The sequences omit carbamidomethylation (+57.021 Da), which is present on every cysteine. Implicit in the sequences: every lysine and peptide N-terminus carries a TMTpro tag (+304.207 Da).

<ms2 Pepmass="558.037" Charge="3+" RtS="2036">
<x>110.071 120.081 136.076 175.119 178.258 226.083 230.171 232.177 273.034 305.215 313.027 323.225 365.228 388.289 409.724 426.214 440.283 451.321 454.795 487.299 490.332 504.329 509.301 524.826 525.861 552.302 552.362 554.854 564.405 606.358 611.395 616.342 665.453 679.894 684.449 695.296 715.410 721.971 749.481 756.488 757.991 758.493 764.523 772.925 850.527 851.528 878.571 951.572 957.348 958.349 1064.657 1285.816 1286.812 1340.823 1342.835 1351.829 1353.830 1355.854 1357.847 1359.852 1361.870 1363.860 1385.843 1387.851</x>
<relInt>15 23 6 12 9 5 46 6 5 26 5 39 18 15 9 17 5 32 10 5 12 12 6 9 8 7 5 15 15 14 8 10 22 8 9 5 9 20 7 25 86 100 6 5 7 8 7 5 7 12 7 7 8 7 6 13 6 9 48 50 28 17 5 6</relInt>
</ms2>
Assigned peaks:
305.215,cleaved tag
451.321,y1
454.795,b3^2
504.329,b4^2
552.362,precursor-17^3
554.854,b5^2
564.405,y2
611.395,b6^2
665.453,y3
764.523,y4
878.571,y5
Ranking:
  GKNVTLK [0.90]
Elemental formula: C57[13C]21H137N13[15N]6O19
Theoretical neutral mass: 1671.0865 Da
Intensity explained: 16%
Protein's organism: Mus musculus
Precursor neutral mass: 1671.089 Da
Order not shown by the fragments: G1-K2

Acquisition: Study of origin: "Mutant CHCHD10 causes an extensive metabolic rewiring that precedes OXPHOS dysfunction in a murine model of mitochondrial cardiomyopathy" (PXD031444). Species of origin: Mus musculus. The sample: material: heart. Digested with trypsin. Which instrument and fragmentation? Orbitrap Fusion Lumos and HCD.